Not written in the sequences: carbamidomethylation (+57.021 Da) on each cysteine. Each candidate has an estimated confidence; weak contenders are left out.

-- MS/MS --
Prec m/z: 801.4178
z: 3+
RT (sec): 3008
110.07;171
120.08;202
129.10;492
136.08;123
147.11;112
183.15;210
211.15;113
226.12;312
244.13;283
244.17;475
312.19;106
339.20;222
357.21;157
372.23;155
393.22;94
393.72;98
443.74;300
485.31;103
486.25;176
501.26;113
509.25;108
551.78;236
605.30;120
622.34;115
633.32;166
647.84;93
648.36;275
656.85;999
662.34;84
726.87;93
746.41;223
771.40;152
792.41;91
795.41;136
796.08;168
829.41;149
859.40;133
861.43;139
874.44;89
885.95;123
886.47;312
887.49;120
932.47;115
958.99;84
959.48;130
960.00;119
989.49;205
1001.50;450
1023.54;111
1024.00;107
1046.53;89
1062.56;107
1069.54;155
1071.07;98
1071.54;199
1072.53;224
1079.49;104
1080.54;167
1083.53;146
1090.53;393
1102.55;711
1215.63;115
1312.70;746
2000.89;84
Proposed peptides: {"DKIEFIDAGTPITN[Deamidated]THYIGAPK": "99%"}
Mods: deamidation on N14; Elemental formula: C109H168N26O35; Calculated monoisotopic mass: 2401.2165 Da; Error: +6.3 ppm; Share of listed intensity explained: 77%; Cleavages seen: 18 of 21; Neutral mass: 2401.232 Da
Fragment ions:
110.07	H immonium
120.08	F immonium
129.10	y1-H2O
136.08	Y immonium
147.11	y1
183.15	int PI-CO
211.15	int PI
226.12	b2-H2O
244.13	b2
244.17	y2
312.19	int TPI
339.20	b3-H2O
357.21	b3
372.23	y4
393.22	y7++
443.74	y8++
485.31	y5
486.25	b4
501.26	y9++
551.78	y10++
633.32	b5
647.84	y12-H2O++
656.85	y12++
726.87	y14-H2O++
746.41	b6
771.40	y15++
795.41	p-H2O+++
861.43	b7
886.47	y8
932.47	b8
958.99	y18++
959.48	b17++
989.49	b9
1001.50	y9
1071.54	b20-NH3++
1072.53	b10-H2O
1090.53	b10
1102.55	y10
1215.63	y11
1312.70	y12

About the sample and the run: The sample was taken from Scophthalmus maximus. Recorded for this sample: material: liver lipid droplets; time: 48 hours post-injection; treatment: PBS injection (control). Protease used: trypsin. Peptides were fragmented with HCD and the spectra were recorded on Q Exactive HF.